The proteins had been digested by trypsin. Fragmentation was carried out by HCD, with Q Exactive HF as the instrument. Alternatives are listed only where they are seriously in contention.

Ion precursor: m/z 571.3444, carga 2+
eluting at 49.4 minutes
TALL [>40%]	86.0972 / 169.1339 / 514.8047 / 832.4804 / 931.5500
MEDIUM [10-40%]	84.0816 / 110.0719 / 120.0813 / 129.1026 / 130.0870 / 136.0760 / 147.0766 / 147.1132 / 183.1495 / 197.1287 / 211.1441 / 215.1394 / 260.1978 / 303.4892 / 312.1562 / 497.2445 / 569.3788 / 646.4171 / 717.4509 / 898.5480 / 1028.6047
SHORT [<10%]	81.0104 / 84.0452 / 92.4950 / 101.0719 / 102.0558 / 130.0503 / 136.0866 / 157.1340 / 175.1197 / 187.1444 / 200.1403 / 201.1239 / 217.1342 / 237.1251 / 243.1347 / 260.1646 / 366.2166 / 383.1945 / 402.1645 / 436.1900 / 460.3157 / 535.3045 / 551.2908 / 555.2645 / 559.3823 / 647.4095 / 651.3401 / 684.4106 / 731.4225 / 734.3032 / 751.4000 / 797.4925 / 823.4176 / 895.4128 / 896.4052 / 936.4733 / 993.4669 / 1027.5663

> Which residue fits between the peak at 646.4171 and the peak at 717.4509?
They sit 71.0338 apart, and that matches alanine (A) (residue mass 71.0371).

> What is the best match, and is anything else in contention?
IPVDASVSLLK
Match confidence: 99%

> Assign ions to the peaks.
84.08 K-NH3 immonium | 86.10 L/I immonium | 129.10 y1-H2O | 130.09 y1-NH3 | 147.11 y1 | 169.13 internal PV-CO | 183.15 a2 | 197.13 internal PV | 201.12 internal SL | 211.14 b2 | 260.20 y2 | 312.16 internal PVD | 383.19 internal PVDA | 460.32 y4 | 514.80 y10 2+ | 559.38 y5 | 646.42 y6 | 717.45 y7 | 751.40 b8-H2O | 832.48 y8 | 931.55 y9 | 1028.60 y10

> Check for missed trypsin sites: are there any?
Missed sites: 0.

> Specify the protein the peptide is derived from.
Integrator complex subunit 11 (IntS11, Q9VAH9), residues 452 to 462.

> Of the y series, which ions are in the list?
y1, y2, y4, y5, y6, y7, y8, y9 and y10.

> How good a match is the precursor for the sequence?
Error -1.0 ppm vs. calculated m/z 571.3450.